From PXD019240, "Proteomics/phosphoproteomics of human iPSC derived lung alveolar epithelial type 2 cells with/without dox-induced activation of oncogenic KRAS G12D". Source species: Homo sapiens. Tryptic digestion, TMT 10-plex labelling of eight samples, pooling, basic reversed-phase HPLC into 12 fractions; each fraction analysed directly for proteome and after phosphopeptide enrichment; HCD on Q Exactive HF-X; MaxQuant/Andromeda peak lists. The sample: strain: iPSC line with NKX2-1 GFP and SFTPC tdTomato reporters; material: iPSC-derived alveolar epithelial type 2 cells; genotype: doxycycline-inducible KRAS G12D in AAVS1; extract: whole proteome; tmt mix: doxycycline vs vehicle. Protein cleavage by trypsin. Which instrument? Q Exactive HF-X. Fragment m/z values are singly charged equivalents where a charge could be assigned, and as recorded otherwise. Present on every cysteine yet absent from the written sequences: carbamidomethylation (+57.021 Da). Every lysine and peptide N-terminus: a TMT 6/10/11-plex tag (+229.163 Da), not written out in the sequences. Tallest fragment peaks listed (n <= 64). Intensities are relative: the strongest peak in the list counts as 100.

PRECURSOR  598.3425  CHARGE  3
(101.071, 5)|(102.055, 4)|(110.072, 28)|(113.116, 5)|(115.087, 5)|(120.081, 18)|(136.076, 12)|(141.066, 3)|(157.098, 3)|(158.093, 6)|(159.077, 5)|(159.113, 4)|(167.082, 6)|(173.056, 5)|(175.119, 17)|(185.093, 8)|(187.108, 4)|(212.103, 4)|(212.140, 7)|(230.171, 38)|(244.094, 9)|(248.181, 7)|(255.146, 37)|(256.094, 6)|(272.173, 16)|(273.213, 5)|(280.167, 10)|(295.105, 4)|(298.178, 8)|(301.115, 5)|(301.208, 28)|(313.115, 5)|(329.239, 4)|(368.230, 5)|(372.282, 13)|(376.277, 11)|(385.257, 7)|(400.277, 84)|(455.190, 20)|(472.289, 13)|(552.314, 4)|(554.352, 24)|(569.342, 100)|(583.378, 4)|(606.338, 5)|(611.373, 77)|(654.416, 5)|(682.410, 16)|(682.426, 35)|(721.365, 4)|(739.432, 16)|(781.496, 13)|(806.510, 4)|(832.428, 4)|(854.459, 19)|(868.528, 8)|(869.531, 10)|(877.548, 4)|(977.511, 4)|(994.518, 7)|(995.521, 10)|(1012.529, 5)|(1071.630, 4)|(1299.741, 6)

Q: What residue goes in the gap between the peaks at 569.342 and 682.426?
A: A gap of 113.084 fits leucine or isoleucine (L/I), residue mass 113.084.

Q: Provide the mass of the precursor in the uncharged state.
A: The m/z less the proton mass (1.00728), all multiplied by 3, is 1792.006 Da.

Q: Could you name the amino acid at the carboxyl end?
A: R = arginine.

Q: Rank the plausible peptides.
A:
1) AVPGGAGDASVLPSLPR (firm)

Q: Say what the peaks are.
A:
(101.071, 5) n/a|(102.055, 4) n/a|(110.072, 28) n/a|(113.116, 5) n/a|(115.087, 5) n/a|(120.081, 18) n/a|(136.076, 12) n/a|(141.066, 3) internal AS-H2O|(157.098, 3) internal PS-CO|(158.093, 6) y1-NH3+|(159.077, 5) internal AS|(159.113, 4) internal SV-CO|(167.082, 6) internal PS-H2O|(173.056, 5) internal GD|(175.119, 17) y1+|(185.093, 8) internal PS|(187.108, 4) internal SV|(212.103, 4) internal PGG|(212.140, 7) n/a|(230.171, 38) whole tag|(244.094, 9) internal AGD|(248.181, 7) n/a|(255.146, 37) y2-NH3+|(256.094, 6) n/a|(272.173, 16) y2+|(273.213, 5) a1+|(280.167, 10) internal LPS-H2O|(295.105, 4) n/a|(298.178, 8) internal LPS|(301.115, 5) internal GAGD|(301.208, 28) b1+|(313.115, 5) n/a|(329.239, 4) n/a|(368.230, 5) y3-NH3+|(372.282, 13) a2+|(376.277, 11) n/a|(385.257, 7) y3+|(400.277, 84) b2+|(455.190, 20) internal PGGAGD|(472.289, 13) y4+|(552.314, 4) y5-NH3+|(554.352, 24) b4+|(569.342, 100) y5+|(583.378, 4) a5+|(606.338, 5) n/a|(611.373, 77) b5+|(654.416, 5) a6+|(682.410, 16) b6+|(682.426, 35) y6+|(721.365, 4) n/a|(739.432, 16) b7+|(781.496, 13) y7+|(806.510, 4) n/a|(832.428, 4) n/a|(854.459, 19) b8+|(868.528, 8) y8+|(869.531, 10) n/a|(877.548, 4) n/a|(977.511, 4) n/a|(994.518, 7) b10-H2O+|(995.521, 10) n/a|(1012.529, 5) b10+|(1071.630, 4) n/a|(1299.741, 6) n/a

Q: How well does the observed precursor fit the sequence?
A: m/z calculated: 598.3421. Resulting error: +0.6 ppm.

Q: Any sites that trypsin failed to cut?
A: None.

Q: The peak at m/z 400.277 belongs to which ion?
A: The identity of the m/z 400.277 peak is b2+: the first 2 residues (AV), charge 1+.